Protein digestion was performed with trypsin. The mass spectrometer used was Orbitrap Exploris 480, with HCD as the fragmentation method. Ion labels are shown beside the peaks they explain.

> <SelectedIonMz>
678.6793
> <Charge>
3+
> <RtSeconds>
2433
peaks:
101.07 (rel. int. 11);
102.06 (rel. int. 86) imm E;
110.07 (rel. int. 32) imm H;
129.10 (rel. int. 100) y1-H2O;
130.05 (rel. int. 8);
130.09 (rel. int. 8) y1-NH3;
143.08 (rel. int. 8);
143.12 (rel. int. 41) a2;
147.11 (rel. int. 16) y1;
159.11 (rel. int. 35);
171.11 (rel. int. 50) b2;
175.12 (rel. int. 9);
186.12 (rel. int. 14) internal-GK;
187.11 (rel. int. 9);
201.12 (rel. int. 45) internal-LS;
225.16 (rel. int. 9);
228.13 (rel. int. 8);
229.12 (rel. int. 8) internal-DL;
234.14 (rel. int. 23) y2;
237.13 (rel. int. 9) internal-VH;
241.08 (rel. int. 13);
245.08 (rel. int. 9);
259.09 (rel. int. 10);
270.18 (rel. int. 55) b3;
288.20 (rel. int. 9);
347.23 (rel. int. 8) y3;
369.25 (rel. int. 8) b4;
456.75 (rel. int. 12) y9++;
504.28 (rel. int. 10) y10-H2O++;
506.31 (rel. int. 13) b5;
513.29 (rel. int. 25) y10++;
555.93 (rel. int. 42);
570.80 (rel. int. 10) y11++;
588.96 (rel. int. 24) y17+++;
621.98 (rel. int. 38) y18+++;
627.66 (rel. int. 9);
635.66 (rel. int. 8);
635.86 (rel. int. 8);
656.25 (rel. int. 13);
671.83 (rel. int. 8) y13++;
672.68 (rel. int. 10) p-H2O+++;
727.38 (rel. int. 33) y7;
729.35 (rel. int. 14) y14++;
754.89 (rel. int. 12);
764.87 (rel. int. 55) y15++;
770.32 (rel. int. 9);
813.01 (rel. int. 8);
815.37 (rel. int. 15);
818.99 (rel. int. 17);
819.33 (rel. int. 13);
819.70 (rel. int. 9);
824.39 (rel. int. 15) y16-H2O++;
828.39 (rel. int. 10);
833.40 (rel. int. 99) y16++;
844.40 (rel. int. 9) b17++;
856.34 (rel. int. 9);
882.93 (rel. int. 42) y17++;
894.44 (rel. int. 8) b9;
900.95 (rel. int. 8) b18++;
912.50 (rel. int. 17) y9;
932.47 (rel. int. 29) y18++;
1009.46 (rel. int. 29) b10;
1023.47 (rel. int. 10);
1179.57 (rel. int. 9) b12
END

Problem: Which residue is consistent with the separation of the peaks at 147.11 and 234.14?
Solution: Spacing 87.03 -> serine (S), residue mass 87.03.

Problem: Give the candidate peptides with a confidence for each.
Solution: AVVVHADSDDLGKGGHELSK (prob. 99%)